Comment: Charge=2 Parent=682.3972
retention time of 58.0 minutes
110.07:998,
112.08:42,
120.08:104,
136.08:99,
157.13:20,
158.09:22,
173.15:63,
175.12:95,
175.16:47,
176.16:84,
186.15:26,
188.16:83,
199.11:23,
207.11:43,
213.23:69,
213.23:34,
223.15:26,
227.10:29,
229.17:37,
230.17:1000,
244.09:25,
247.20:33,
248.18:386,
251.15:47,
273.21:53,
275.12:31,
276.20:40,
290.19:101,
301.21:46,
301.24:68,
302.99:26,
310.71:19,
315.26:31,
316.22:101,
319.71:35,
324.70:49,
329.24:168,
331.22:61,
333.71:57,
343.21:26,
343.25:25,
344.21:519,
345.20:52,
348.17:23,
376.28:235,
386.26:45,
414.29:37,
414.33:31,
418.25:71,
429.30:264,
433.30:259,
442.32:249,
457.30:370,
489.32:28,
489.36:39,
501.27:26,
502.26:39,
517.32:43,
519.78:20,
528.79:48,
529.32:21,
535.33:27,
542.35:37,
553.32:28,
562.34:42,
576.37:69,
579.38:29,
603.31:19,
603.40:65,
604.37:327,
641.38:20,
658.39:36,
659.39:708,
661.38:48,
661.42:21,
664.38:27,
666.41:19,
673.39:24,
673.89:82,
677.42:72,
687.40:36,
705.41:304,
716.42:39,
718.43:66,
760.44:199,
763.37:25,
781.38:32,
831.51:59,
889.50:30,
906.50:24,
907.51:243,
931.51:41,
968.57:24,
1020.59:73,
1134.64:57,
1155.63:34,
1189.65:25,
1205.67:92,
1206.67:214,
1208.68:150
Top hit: (tmt)-NIFTPEGK(tmt) (prob. 99%)
Molecular formula: C57[13C]8H104N12[15N]2O17
Calculated monoisotopic mass: 1362.7913 Da
Explained intensity: 50%
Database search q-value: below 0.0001
Protein: Solute carrier family 25 member 20 (SLC25A20, F7DCX4)
Residues: 241-248
Measured neutral mass: 1362.780 Da
Residues the ladder does not order: none
Peaks accounted for: 376.28 (y1), 433.30 (y2), 562.34 (y3), 659.39 (y4), 760.44 (y5), 907.51 (y6), 1020.59 (y7), 344.21 (b1), 457.30 (b2), 604.37 (b3), 705.41 (b4), 931.51 (b6), 641.38 (y4-H2O), 889.50 (y6-H2O), 687.40 (b4-H2O), 316.22 (a1), 429.30 (a2), 576.37 (a3), 677.42 (a4), 673.39 (prec-H2O++), 673.89 (prec-NH3++), 120.08 (imm(F)), 230.17 (intact tag)

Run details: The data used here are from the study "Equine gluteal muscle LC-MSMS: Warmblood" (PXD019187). The sample analysed here came from Equus caballus. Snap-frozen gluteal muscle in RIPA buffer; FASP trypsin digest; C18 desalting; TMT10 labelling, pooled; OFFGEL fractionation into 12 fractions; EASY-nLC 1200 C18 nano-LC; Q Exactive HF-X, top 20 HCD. The sample: strain: Warmblood; material: gluteus medius muscle; mixed groups: myofibrillar myopathy and control horses in one TMT10 set; extract: RIPA buffer protein extract, tryptic peptides. The peptides result from digestion with trypsin.